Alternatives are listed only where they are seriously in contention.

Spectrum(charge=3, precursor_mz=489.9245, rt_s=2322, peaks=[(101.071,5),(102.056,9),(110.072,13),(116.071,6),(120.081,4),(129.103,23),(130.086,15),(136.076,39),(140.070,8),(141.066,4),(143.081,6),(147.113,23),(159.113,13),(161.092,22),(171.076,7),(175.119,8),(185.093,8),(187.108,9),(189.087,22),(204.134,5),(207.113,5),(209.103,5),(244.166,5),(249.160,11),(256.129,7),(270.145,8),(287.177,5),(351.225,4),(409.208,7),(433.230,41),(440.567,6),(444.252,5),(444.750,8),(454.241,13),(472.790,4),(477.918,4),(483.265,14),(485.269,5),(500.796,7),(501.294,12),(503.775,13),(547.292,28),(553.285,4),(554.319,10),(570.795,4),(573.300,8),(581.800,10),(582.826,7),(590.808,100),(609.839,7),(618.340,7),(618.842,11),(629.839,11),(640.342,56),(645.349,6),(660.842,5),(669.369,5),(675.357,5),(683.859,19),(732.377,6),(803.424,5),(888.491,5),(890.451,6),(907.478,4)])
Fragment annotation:
y1 175.119
y8 907.478
y8^2+ 454.241
y9^2+ 503.775
y10^2+ 547.292
y11^2+ 590.808
y12^2+ 640.342
y13^2+ 683.859
b2 189.087
y5-NH3 645.349
y6-NH3 732.377
y7-NH3 803.424
y8-NH3 890.451
y11-H2O^2+ 581.800
b2-H2O 171.076
b3-H2O 270.145
a2 161.092
internal-SV-CO 159.113
internal-SP 185.093
internal-SV 187.108
internal-ASP 256.129
imm(F) 120.081
Top candidate: TSVSSVSASPSRFR [0.99]
Calculated mass: 1466.7478 Da | Precursor error: +2.7 ppm | Share of listed intensity explained: 49% | Cleavages seen: 7 of 13 | Organism: Mus musculus | Order not shown by the fragments: S7-F13

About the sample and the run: Derived from Mus musculus. Protease used: trypsin. Instrument: Q Exactive HF, HCD.